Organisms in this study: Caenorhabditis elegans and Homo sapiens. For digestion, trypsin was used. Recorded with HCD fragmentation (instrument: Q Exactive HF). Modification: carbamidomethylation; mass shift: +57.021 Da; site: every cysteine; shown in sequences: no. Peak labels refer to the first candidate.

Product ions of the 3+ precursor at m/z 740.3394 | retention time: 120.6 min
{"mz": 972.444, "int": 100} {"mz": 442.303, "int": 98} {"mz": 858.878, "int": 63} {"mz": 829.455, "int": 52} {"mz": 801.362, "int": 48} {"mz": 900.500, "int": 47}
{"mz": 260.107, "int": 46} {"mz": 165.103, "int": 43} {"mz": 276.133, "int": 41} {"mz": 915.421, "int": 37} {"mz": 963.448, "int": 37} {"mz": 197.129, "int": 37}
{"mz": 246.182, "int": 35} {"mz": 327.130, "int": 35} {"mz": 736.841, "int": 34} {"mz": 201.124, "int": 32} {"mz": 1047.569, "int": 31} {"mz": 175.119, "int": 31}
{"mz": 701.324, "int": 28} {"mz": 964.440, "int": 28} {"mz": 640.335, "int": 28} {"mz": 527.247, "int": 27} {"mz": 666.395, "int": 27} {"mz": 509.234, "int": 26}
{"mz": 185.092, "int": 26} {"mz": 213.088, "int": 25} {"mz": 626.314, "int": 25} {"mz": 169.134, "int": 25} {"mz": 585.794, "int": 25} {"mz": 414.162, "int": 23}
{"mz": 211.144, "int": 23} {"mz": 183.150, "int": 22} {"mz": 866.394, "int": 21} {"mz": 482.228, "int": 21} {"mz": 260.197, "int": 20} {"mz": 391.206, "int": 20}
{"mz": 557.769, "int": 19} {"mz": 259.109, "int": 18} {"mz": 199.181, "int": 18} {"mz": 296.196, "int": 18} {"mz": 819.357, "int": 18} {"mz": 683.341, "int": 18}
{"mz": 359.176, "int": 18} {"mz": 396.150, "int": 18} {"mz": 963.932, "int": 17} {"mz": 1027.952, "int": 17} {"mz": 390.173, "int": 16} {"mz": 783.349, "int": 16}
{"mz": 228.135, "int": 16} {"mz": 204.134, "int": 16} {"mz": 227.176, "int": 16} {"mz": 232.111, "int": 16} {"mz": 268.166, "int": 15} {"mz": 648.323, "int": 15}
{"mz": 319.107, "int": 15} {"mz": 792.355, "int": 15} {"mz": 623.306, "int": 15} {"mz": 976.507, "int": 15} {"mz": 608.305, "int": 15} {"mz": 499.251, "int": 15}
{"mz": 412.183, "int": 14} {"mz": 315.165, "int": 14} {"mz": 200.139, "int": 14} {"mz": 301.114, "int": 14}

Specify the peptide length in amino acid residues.
Length: 19 residues.

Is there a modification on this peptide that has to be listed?
No, there is none to report.

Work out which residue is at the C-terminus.
R = arginine.

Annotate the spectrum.
175.119 y1, 391.206 y6++, 557.769 y9++, 701.324 y12++, 736.841 y13++, 801.362 y14++, 858.878 y15++, 915.421 y16++, 972.444 y17++, 276.133 b2, 390.173 b3, 792.355 y14-H2O++, 963.448 y17-H2O++, 963.932 y17-NH3++, 1027.952 y18-NH3++, 259.109 b2-NH3, 964.440 y17-NH3++ M+1

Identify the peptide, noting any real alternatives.
FQNLDEASAEAFDREFSSR [0.99]
Probable second peptide in the scan: VPDNSIIIGNM(+15.99)FAYSHPVVK, charge 3, m/z 739.72; its peaks: 197.129 b2, 246.182 y2, 442.303 y4, 626.314 b6, 666.395 y6, 829.455 y7, 900.500 y8, 1047.569 y9